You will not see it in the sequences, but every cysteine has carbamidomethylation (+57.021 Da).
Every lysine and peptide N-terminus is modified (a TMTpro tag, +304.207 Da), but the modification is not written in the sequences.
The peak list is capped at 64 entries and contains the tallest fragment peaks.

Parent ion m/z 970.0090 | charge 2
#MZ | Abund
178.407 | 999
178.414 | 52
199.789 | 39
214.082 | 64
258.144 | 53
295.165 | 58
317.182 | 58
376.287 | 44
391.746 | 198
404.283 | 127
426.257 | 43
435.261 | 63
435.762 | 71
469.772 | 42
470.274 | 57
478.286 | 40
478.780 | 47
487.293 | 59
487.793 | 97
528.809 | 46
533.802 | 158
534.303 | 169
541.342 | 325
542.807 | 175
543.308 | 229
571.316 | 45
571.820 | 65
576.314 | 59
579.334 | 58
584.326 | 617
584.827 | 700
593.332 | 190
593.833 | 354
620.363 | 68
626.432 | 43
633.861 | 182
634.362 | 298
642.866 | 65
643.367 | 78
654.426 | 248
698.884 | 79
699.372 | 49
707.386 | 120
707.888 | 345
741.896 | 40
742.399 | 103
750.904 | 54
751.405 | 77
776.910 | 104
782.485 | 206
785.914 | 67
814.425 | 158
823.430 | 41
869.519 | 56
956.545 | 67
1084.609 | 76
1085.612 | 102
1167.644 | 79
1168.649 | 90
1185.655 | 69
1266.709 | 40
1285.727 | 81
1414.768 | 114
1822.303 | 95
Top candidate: VHIQSSQTVESSGLY [0.99]
Modifications: only the fixed ones
Chemical formula: C78[13C]7H136N20[15N]2O29
Mass error: +0.8 ppm
Explained intensity: 52%
Bond coverage: 12 of 14
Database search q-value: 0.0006
Protein match: Cell surface glycoprotein MUC18 (MCAM, P43121)
Peptide ends: one end was not made by the enzyme
Peaks accounted for: y2 (295.165), b1 (404.283), b2 (541.342), b3 (654.426), b4 (782.485), b5 (869.519), b6 (956.545), b7 (1084.609), b7++ (542.807), b8 (1185.655), b8++ (593.332), b9++ (642.866), b10++ (707.386), b11++ (750.904), b7-H2O++ (533.802), b8-H2O (1167.644), b8-H2O++ (584.326), b9-H2O (1266.709), b9-H2O++ (633.861), b11-H2O++ (741.896), a1 (376.287), a3 (626.432), internal-SGL (258.144), b7-H2O++ M+1 (534.303), b7++ M+1 (543.308), b8-H2O++ M+1 (584.827), b9++ M+1 (643.367), b11++ M+1 (751.405), b7 M+1 (1085.612), b8-H2O M+1 (1168.649)

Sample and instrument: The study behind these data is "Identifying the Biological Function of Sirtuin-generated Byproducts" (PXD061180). Organism: Homo sapiens. Sample conditions: strain: HCT116; material: cell lysate; extract: soluble fraction after 48-58 °C heat gradient; multiplexed treatments: water control, O-acetyl-ADP-ribose, ADP-ribose, nicotinamide, NAD, AMP (1 mM each). The digest was prepared with trypsin. These are HCD spectra acquired on Orbitrap Fusion Lumos.